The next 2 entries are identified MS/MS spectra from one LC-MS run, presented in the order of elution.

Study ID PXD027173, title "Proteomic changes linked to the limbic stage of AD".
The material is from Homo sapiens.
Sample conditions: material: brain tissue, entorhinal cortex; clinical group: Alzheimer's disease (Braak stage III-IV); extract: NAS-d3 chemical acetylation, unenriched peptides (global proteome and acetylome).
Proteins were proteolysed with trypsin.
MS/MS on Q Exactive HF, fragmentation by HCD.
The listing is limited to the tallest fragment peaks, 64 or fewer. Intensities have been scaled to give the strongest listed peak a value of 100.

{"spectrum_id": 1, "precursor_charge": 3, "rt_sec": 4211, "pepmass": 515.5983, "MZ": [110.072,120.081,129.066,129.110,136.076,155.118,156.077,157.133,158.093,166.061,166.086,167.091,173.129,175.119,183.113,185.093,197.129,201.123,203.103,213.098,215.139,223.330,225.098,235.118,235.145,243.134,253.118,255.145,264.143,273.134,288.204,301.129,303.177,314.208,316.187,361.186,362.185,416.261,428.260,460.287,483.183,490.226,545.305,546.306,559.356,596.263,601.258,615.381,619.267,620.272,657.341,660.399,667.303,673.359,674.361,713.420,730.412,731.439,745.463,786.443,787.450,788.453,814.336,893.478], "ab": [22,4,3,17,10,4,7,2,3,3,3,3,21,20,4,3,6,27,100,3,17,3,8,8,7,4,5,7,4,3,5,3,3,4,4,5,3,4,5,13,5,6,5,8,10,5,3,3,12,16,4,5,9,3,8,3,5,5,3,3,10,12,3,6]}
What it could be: {"SHEEIAM[Oxidation]ATVTALR": "very high"}
PTMs: oxidation on M7; Precursor mass error: +4.3 ppm; Protein match: Fructose-bisphosphate aldolase A (ALDOA, P04075)
Peak labels: {"110.072": "Imm-H", "158.093": "y1-NH3", "175.119": "y1", "225.098": "b2", "288.204": "y2", "460.287": "y4", "483.183": "b4", "559.356": "y5", "596.263": "b5", "660.399": "y6", "667.303": "b6", "713.420": "y7-H2O", "731.439": "y7", "814.336": "b7"}

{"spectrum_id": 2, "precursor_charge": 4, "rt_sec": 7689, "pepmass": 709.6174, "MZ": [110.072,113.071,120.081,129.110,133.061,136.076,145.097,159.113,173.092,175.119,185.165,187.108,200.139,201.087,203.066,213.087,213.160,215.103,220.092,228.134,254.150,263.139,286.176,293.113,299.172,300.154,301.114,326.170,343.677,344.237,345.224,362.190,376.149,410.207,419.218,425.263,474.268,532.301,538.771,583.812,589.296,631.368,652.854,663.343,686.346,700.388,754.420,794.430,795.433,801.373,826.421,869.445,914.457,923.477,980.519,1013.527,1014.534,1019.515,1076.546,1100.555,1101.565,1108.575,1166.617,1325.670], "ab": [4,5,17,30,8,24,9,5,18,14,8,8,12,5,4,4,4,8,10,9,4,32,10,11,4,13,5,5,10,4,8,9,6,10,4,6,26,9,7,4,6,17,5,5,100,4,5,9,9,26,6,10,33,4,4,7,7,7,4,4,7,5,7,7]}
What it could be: {"TALVDGQIFC[Carbamidomethyl]LHGGLSPSIDTLDHIR": "high"}
PTMs: carbamidomethylation on C10; Precursor mass error: +0.7 ppm
Peak labels: {"110.072": "Imm-H", "120.081": "Imm-F", "145.097": "a2", "173.092": "b2", "175.119": "y1", "286.176": "b3", "425.263": "y3", "583.812": "y10 2+", "754.420": "y6", "826.421": "b16-H2O 2+", "869.445": "y7", "1019.515": "y18 2+", "1166.617": "y10"}